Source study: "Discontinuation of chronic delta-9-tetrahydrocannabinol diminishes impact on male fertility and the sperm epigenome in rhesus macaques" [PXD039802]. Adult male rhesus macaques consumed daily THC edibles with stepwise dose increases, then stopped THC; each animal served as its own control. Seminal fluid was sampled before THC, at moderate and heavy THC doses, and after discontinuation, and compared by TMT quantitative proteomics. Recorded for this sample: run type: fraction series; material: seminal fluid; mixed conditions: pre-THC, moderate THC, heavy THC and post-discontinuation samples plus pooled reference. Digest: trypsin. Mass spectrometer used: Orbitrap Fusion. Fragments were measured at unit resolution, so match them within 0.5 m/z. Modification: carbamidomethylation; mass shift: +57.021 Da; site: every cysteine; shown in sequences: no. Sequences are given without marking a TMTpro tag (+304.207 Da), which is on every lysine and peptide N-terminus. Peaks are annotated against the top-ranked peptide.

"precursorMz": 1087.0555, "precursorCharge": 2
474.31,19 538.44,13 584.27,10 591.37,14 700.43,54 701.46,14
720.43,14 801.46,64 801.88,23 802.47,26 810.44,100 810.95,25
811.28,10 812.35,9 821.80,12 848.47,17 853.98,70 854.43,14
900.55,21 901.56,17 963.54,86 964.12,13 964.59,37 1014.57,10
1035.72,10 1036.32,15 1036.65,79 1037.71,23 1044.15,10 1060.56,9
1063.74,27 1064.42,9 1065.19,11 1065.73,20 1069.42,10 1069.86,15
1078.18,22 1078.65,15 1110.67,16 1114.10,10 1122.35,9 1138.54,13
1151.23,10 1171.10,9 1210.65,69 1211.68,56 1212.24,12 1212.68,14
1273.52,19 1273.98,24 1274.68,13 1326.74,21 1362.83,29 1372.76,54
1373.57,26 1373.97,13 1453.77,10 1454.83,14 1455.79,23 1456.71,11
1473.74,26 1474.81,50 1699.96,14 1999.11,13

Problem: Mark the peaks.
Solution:
474.31 → y4
591.37 → b3
700.43 → y6
701.46 → y6 13C
720.43 → b4
801.46 → y7
848.47 → b5
900.55 → y8
963.54 → b6
1063.74 → y9
1078.18 → prec-H2O++
1110.67 → b7
1210.65 → y10
1211.68 → y10 13C
1273.52 → b8
1372.76 → b9
1373.57 → b9 13C
1453.77 → y12
1455.79 → b10-H2O
1473.74 → b10
1699.96 → b12
1999.11 → b15

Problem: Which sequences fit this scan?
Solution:
1. GTQEQDFYVTPETVVR: 99%

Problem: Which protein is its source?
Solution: Serpin family A member 5 (SERPINA5, A0A5F8AF89), residues 320 to 335 (other genes whose proteins hold it: 2).

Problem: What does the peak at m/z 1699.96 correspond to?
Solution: m/z 1699.96 corresponds to b12, i.e. the first 12 residues (GTQEQDFYVTPE), charge 1+.

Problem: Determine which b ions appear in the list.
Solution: b3, b4, b5, b6, b7, b8, b9, b10, b12 and b15.

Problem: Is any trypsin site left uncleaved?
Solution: No, none.